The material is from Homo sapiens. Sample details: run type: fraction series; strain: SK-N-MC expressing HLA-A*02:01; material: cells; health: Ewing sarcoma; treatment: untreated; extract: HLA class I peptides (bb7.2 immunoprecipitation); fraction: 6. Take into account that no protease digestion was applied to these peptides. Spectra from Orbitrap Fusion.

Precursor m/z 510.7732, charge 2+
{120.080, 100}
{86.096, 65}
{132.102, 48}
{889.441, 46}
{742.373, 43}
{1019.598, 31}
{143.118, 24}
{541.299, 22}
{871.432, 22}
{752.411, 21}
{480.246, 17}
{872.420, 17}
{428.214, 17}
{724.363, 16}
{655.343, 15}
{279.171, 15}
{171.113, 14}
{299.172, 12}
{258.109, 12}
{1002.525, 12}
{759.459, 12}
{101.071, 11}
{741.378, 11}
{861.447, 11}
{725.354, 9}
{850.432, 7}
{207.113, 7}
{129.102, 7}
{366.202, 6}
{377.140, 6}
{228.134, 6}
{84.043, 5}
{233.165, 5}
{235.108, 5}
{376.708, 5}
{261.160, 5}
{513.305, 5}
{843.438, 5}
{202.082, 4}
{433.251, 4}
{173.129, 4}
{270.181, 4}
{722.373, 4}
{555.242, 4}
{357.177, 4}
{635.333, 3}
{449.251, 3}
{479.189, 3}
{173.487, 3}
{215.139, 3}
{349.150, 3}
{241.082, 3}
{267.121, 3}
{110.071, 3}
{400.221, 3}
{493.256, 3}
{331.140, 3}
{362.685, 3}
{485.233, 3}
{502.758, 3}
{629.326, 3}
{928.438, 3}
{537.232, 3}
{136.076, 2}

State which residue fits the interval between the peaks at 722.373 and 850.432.
The spacing of 128.059 matches glutamine (Q), whose residue mass is 128.059.

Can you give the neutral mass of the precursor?
Result 1019.532 Da; calc: (m/z − 1.00728) × 2.

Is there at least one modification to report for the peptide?
None.

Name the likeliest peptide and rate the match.
  AVQELNSFL [0.99]

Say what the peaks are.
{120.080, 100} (Imm-F)
{86.096, 65} (Imm-L/I)
{132.102, 48} (y1)
{889.441, 46} (b8)
{742.373, 43} (b7)
{1019.598, 31} (n/a)
{143.118, 24} (a2)
{541.299, 22} (b5)
{871.432, 22} (b8-H2O)
{752.411, 21} (n/a)
{480.246, 17} (y4)
{872.420, 17} (b8-NH3)
{428.214, 17} (b4)
{724.363, 16} (b7-H2O)
{655.343, 15} (b6)
{279.171, 15} (y2)
{171.113, 14} (b2)
{299.172, 12} (b3)
{258.109, 12} (QE internal)
{1002.525, 12} (n/a)
{759.459, 12} (n/a)
{101.071, 11} (Imm-Q)
{741.378, 11} (n/a)
{861.447, 11} (a8)
{725.354, 9} (b7-NH3)
{850.432, 7} (y7)
{207.113, 7} (SF-CO internal)
{129.102, 7} (n/a)
{366.202, 6} (y3)
{377.140, 6} (n/a)
{228.134, 6} (VQ internal)
{84.043, 5} (Imm-E-H2O)
{233.165, 5} (n/a)
{235.108, 5} (SF internal)
{376.708, 5} (n/a)
{261.160, 5} (y2-H2O)
{513.305, 5} (a5)
{843.438, 5} (n/a)
{202.082, 4} (NS internal)
{433.251, 4} (n/a)
{173.129, 4} (n/a)
{270.181, 4} (n/a)
{722.373, 4} (y6)
{555.242, 4} (n/a)
{357.177, 4} (VQE internal)
{635.333, 3} (n/a)
{449.251, 3} (n/a)
{479.189, 3} (n/a)
{173.487, 3} (n/a)
{215.139, 3} (n/a)
{349.150, 3} (NSF internal)
{241.082, 3} (n/a)
{267.121, 3} (n/a)
{110.071, 3} (n/a)
{400.221, 3} (a4)
{493.256, 3} (n/a)
{331.140, 3} (NSF-H2O internal)
{362.685, 3} (n/a)
{485.233, 3} (QELN internal)
{502.758, 3} (n/a)
{629.326, 3} (n/a)
{928.438, 3} (n/a)
{537.232, 3} (n/a)
{136.076, 2} (n/a)

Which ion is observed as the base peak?
m/z 120.080 represents Imm-F, namely the immonium ion of phenylalanine.

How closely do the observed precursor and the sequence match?
Theoretical m/z = 510.7717, thus error = +3.0 ppm.

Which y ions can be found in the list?
y1, y2, y3, y4, y6 and y7.

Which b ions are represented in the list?
b2, b3, b4, b5, b6, b7 and b8.